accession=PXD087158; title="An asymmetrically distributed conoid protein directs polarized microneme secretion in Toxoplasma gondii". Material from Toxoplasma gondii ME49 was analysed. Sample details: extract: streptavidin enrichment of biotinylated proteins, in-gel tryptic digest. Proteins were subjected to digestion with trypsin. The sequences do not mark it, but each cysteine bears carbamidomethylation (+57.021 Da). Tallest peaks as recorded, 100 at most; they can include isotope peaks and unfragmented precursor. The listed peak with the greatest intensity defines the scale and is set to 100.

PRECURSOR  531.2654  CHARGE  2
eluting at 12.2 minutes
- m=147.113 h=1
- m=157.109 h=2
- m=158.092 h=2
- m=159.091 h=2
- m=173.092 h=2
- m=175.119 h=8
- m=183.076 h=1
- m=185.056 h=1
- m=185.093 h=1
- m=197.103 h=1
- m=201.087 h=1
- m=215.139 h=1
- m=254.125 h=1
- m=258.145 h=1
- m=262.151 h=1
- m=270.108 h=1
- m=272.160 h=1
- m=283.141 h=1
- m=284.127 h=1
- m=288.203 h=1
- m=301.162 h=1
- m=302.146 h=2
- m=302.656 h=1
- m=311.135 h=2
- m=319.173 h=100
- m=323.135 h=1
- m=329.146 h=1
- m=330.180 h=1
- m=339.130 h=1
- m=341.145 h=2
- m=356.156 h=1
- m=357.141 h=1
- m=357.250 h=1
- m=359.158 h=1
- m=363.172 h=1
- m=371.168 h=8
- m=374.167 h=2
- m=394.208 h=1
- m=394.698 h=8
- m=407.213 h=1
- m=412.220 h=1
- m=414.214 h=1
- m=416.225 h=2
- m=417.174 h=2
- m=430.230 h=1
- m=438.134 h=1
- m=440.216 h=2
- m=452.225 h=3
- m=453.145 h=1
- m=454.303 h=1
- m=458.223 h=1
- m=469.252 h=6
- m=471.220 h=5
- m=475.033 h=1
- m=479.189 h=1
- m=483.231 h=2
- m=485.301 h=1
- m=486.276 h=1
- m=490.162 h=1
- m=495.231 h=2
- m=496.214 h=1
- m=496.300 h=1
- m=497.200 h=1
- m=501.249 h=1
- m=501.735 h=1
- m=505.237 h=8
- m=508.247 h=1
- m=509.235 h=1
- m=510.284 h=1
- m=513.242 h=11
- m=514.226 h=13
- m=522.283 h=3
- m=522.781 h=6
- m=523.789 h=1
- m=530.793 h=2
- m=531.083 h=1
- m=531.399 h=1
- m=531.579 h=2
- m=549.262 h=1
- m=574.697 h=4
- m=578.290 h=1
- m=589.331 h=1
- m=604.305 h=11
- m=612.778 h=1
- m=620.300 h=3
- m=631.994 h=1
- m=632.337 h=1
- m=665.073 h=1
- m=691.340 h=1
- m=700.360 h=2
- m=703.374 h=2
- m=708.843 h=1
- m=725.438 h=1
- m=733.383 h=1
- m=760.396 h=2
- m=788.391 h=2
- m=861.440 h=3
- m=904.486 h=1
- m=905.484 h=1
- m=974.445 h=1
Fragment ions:
175.119 y(1) +R
262.151 y(2) +S
319.173 y(3) +G
505.237 y(5) +GE
604.305 y(6) +V
302.656 y(6)(2+)
703.374 y(7) +V
760.396 y(8) +G
861.440 y(9) +T
201.087 b(2) +EA
359.158 b(4) +TG
458.223 b(5) +V
157.109 y(1)-H2O
158.092 y(1)-NH3
301.162 y(3)-H2O
302.146 y(3)-NH3
183.076 b(2)-H2O
284.127 b(3)-H2O
341.145 b(4)-H2O
440.216 b(5)-H2O
173.092 a(2)
430.230 a(5)
258.145 internal TGV
Candidate peptides: {"EATGVVGEGSR": "99%"}
Elemental formula: C42H72N14O18; Calculated monoisotopic mass: 1060.5149 Da; Share of listed intensity explained: 52%; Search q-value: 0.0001; Protein: RNA pseudouridine synthase superfamily protein (TGME49_306660, S8EVM2); Protein positions: 6008-6018; Protein's organism: Toxoplasma gondii; Neutral mass: 1060.516 Da; Stretches of unproven order: E1-A2, G7-E8